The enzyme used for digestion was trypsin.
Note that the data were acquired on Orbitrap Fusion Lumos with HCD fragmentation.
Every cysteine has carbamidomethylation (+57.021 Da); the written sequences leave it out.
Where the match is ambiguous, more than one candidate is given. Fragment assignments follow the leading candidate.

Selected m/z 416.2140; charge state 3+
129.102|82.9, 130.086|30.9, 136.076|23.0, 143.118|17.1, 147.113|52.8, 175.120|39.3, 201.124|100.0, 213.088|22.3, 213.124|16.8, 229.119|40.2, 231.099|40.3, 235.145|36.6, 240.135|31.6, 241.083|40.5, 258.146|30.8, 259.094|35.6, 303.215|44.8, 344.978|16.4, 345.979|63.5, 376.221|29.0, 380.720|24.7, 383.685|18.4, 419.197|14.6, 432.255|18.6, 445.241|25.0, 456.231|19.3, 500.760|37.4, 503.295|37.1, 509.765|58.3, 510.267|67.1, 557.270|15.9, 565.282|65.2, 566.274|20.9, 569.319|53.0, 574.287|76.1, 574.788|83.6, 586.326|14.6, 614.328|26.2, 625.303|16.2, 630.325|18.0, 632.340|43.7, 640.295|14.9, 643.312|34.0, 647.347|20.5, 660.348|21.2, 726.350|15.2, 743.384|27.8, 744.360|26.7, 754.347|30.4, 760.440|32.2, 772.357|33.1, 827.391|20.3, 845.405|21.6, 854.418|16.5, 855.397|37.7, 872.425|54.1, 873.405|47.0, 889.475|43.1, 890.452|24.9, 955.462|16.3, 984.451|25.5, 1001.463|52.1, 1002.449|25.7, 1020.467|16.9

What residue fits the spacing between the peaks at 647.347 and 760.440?
Measured gap 113.093 versus residue mass 113.084: a match to leucine or isoleucine (L/I).

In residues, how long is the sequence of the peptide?
It has 10 residues.

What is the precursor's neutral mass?
1245.620 Da, from (m/z − 1.00728) × 3.

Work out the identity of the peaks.
129.10	y1-H2O
130.09	y1-NH3
147.11	y1
201.12	a2
229.12	b2
258.15	y2-NH3
376.22	y3
380.72	y6^2+
445.24	y7^2+
500.76	y8-H2O^2+
509.77	y8^2+
510.27	y8^2+ iso1
565.28	y9-H2O^2+
574.29	y9^2+
574.79	y9^2+ iso1
630.33	y5-NH3
647.35	y5
760.44	y6
889.48	y7

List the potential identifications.
VEEELRDTQK (confidence 0.99)

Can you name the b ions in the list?
b2.

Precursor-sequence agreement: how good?
Theory gives m/z 416.2140; the error is then +0.1 ppm.

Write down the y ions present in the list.
y1, y3, y5, y6, y7, y8 and y9.